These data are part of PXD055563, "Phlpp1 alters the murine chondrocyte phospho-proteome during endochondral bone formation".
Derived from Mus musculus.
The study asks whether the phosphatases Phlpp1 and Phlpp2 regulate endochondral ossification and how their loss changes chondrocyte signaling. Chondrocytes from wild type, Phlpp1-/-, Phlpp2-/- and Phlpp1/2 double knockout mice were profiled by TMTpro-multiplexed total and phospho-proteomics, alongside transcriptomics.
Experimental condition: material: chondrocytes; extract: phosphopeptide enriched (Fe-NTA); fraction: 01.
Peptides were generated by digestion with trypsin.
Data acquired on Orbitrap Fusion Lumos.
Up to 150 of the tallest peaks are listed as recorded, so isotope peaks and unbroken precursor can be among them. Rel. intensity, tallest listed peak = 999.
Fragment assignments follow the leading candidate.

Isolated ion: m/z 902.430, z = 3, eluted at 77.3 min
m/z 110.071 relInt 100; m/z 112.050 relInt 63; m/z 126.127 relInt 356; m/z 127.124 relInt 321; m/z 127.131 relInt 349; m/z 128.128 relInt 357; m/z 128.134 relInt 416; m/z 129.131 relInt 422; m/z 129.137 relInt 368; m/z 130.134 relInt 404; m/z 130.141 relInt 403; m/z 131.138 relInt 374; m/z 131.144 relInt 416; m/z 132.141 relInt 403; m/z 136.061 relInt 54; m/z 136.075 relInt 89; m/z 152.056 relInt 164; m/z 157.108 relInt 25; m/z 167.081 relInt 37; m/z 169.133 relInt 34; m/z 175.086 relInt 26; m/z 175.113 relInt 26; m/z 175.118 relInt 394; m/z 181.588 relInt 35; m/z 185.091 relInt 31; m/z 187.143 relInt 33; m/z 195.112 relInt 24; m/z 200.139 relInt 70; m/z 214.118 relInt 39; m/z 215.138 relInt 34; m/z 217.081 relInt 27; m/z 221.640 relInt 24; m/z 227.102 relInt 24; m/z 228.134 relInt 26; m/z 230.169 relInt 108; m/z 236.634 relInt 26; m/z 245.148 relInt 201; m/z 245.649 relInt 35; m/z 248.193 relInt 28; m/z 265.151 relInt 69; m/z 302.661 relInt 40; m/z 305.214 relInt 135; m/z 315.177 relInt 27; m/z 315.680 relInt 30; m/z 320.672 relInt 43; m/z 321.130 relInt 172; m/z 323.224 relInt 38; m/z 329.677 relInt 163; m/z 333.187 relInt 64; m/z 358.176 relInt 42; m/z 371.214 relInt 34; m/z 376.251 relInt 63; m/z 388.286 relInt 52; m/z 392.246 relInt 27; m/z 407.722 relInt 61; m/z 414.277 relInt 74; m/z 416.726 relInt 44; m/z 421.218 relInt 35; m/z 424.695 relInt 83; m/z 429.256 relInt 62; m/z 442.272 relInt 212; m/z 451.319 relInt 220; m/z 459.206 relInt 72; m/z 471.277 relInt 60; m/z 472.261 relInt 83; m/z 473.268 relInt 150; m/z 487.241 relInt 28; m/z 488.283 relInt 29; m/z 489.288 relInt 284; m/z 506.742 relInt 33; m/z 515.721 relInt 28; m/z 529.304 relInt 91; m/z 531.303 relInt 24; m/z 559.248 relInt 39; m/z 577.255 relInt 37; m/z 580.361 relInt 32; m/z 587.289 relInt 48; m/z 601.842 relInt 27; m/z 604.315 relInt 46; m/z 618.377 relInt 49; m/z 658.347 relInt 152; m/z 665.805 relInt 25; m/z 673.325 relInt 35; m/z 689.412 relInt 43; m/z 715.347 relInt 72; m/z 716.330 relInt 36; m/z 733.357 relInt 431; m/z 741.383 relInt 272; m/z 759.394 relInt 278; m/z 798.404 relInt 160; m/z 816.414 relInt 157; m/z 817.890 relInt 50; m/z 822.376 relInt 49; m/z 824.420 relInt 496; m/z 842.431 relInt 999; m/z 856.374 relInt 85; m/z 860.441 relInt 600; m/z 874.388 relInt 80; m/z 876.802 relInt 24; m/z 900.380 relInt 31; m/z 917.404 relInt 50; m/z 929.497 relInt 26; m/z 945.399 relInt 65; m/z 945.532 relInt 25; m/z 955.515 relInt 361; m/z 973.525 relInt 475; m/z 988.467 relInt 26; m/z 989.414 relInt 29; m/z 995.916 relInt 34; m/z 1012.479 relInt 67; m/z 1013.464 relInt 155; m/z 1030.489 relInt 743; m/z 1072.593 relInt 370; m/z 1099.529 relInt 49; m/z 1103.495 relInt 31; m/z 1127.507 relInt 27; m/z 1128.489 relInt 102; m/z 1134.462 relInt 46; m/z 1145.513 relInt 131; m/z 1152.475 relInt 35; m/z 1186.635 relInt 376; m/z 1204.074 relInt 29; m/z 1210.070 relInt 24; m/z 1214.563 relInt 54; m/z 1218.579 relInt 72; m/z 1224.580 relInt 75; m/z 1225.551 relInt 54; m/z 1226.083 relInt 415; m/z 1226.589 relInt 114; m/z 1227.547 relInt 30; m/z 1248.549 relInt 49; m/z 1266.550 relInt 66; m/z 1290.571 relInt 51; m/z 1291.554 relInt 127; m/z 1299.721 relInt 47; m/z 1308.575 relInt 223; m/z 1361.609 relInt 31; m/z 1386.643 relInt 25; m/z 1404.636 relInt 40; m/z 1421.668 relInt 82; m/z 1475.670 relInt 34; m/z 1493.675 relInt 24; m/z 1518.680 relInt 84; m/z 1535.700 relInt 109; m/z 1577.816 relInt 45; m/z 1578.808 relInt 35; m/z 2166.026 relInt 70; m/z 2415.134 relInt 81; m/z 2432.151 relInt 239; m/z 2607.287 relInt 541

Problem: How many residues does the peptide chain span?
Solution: A total of 20 residues.

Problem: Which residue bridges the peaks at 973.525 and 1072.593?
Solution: Peak-to-peak difference 99.068; matches valine (V), residue mass 99.068.

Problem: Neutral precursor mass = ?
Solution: Using (m/z − 1.00728) × 3, the mass is 2704.268 Da.

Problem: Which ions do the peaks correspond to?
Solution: 110.071 [H immonium], 126.127 [reporter ion], 127.124 [reporter ion], 127.131 [reporter ion], 128.128 [reporter ion], 128.134 [reporter ion], 129.131 [reporter ion], 129.137 [reporter ion], 130.134 [reporter ion], 130.141 [reporter ion], 131.138 [reporter ion], 131.144 [reporter ion], 132.141 [reporter ion], 136.075 [Y immonium], 157.108 [y1-18], 175.118 [y1], 187.143 [internal-TL-28], 200.139 [internal-NI-28], 214.118 [internal-VN], 215.138 [internal-TL], 217.081 [internal-SE], 221.640 [b1^2+], 228.134 [internal-NI], 236.634 [y4-17^2+], 245.148 [y4^2+], 245.649 [y4^2+ iso1], 302.661 [y5^2+], 305.214 [cleaved tag], 315.177 [internal-TGR], 320.672 [b3-18^2+], 329.677 [b3^2+], 358.176 [y6-18^2+], 371.214 [y3-17], 414.277 [a1], 424.695 [y7^2+], 442.272 [b1], 459.206 [y8-98^2+], 471.277 [y4-18], 472.261 [y4-17], 489.288 [y4], 529.304 [b2], 587.289 [y5-17], 604.315 [y5], 658.347 [b3], 715.347 [y6-18], 716.330 [y6-17], 733.357 [y6], 741.383 [b4-18], 759.394 [b4], 817.890 [y14-98^2+], 842.431 [b5-18], 860.441 [b5], 917.404 [y8-98], 945.532 [a6], 955.515 [b6-18], 973.525 [b6], 1030.489 [y9-98], 1072.593 [b7], 1145.513 [y10-98], 1186.635 [b8], 1299.721 [b9], 1308.575 [y11-98], 1421.668 [y12-98], 1535.700 [y13-98], 1577.816 [b11], 1578.808 [b11 iso1], 2166.026 [y19-98]

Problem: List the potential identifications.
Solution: (tmtpro)-HSETTLVNIYDLS(ph)DEDTGRR, probability 99%

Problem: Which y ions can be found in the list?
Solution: y1, y4, y5, y6 and y7.

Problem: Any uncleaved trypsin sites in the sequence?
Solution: 1 left uncut: after R19.

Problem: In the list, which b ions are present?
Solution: b1, b2, b3, b4, b5, b6, b7, b8, b9 and b11.

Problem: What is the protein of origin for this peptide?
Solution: Probable ubiquitin carboxyl-terminal hydrolase MINDY-4 (Mindy4, Q3UQI9), residues 111 to 130.